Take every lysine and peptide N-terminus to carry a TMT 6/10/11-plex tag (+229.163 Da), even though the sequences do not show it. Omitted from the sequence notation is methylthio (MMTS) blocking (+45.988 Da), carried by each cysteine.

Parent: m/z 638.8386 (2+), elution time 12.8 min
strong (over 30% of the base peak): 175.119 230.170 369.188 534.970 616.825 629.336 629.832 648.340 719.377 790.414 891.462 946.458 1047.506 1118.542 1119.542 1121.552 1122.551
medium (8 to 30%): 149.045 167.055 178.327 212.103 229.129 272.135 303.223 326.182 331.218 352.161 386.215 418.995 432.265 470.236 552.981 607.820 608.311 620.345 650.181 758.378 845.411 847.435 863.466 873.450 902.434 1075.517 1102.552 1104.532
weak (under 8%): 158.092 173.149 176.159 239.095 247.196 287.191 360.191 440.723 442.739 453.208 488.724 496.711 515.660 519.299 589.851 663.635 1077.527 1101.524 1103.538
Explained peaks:
* 175.119 = y1 +R
* 386.215 = y3 +PN
* 629.336 = y6 +AAT
* 758.378 = y7 +E
* 845.411 = y8 +S
* 946.458 = y9 +T
* 331.218 = b1 +T
* 432.265 = b2 +T
* 519.299 = b3 +S
* 648.340 = b4 +E
* 719.377 = b5 +A
* 790.414 = b6 +A
* 891.462 = b7 +T
* 1102.552 = b9 +PN
* 158.092 = y1-NH3
* 272.135 = y2-NH3
* 369.188 = y3-NH3
* 470.236 = y4-NH3
* 873.450 = b7-H2O
* 303.223 = a1
* 620.345 = a4
* 863.466 = a7
* 629.832 = precursor-H2O 2+
* 212.103 = internal PN
* 230.170 = tag ion
Best match: TTSEAATPNR - 99%
Modifications: only the fixed ones | Theoretical neutral mass: 1275.6622 Da | Mass error: +0.4 ppm | Bonds covered: 8 of 9 | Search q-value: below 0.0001 | Observed mass: 1275.663 Da

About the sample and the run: The sample was sourced from Mus musculus. Proteins were cut into peptides with trypsin. The peptides were measured on Orbitrap Fusion Lumos.